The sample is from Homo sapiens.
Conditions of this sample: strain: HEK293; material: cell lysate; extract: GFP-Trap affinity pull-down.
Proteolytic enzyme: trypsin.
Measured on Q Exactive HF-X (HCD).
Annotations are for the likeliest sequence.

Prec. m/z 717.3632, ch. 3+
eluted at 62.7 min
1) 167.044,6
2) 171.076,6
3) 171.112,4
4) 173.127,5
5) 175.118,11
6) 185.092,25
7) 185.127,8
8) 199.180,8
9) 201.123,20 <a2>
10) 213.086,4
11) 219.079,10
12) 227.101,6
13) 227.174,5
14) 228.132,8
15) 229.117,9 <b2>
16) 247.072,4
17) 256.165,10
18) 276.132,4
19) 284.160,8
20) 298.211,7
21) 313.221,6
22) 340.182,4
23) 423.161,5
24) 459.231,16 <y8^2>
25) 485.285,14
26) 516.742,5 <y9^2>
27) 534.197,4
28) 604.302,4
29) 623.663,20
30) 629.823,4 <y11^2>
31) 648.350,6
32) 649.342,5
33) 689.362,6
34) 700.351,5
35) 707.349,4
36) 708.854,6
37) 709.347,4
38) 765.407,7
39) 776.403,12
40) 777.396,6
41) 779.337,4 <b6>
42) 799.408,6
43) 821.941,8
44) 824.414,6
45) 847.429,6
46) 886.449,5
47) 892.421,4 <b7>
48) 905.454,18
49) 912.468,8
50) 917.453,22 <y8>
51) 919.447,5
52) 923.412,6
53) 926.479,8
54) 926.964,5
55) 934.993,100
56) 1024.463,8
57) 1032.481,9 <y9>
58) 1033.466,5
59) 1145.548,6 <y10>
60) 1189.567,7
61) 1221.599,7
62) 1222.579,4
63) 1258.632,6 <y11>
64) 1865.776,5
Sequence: VEQM[Oxidation]FQILLDPEEKGTEK
Chance of being right: 90%
Mods: oxidation on M4 | Chemical formula: C94H152N22O33S | Calculated monoisotopic mass: 2149.0613 Da | Precursor error: +3.0 ppm | Intensity explained: 18% | Protein match: Protein unc-45 homolog A (UNC45A, Q9H3U1) | Location: 153-170 | Stretches of unproven order: V1-E2, Q3-Q6, P11-K18